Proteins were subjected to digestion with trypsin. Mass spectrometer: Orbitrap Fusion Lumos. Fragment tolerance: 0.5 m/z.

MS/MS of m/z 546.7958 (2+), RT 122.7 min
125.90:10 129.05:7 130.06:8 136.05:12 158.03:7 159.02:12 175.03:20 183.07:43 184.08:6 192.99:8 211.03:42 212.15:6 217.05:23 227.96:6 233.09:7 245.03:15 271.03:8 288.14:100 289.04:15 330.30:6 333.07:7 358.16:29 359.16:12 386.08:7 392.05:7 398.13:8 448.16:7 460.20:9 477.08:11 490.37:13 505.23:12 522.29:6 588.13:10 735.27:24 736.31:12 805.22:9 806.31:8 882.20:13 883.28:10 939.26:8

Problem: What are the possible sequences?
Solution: {"NKDM(ox)KTAIR": 0.99}

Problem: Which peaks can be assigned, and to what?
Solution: y1-NH3 (158.03), y1 (175.03), y2-NH3 (271.03), y2 (288.14), b3 (358.16), y4 (460.20), b4 (505.23), y5 (588.13), y6 (735.27), y6 iso1 (736.31), b7 (805.22)

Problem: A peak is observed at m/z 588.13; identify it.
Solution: At m/z 588.13: y5, corresponding to the last 5 residues (KTAIR), charge 1+.

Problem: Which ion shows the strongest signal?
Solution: m/z 288.14 is labelled y2, which refers to the last 2 residues (IR), charge 1+.